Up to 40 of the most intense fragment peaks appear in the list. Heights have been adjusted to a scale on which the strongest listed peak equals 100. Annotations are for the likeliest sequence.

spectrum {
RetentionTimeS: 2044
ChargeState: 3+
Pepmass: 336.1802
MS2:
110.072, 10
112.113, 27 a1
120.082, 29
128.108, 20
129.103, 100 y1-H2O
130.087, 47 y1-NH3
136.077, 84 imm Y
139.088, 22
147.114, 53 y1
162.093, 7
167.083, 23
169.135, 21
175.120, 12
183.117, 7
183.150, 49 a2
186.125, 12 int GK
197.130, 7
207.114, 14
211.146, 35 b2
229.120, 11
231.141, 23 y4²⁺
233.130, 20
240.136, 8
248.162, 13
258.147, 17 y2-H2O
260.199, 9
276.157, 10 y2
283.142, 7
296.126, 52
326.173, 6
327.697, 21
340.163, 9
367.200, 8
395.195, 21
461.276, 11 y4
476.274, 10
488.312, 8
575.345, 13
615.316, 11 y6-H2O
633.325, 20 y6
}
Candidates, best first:
* (+26)-LAYGDGKEK (prob. 85%)
Modified residues: an acetaldehyde adduct on the N-terminus
Mass error: +5.6 ppm
Intensity explained: 56%
Bonds covered: 5 of 8
Observed mass: 1005.519 Da

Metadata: The sample analysed here came from Bombyx mori. Sample conditions: material: whole animal; time: egg, freshly laid (white); stage: egg. Proteins were cut into peptides with trypsin. Fragmentation: HCD; instrument: Orbitrap Exploris 480.